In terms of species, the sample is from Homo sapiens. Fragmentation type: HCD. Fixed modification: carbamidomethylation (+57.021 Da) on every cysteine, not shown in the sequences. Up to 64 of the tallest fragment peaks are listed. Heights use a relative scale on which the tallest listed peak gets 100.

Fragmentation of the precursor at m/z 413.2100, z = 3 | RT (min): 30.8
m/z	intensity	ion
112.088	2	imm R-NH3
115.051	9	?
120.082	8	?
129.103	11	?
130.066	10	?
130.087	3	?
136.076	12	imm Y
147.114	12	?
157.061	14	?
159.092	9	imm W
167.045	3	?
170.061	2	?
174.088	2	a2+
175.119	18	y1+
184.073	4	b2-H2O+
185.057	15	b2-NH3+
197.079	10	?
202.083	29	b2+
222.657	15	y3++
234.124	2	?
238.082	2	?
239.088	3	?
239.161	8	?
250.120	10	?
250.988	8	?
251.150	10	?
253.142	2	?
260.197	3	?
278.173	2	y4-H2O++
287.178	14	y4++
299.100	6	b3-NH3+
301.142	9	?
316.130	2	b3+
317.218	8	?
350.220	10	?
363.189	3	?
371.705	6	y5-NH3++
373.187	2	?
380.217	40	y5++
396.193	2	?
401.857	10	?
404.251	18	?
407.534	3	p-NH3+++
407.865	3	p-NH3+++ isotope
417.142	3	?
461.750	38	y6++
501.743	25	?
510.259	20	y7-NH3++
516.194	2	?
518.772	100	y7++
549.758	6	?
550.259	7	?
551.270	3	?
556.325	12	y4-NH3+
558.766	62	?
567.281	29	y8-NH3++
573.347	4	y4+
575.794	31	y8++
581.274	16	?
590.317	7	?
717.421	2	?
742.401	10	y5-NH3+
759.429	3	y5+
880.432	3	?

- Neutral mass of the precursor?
  First m/z − 1.00728, then × 3: 1236.608 Da.

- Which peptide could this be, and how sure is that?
  SNNYWELRR 0.99

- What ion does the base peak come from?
  The signal at m/z 518.772 corresponds to y7++, namely the last 7 residues (NYWELRR), charge 2+.

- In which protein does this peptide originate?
  Sister chromatid cohesion protein DCC1 (DSCC1, Q9BVC3), residues 122 to 130.

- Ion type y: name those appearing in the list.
  y1, y3, y4, y5, y6, y7 and y8.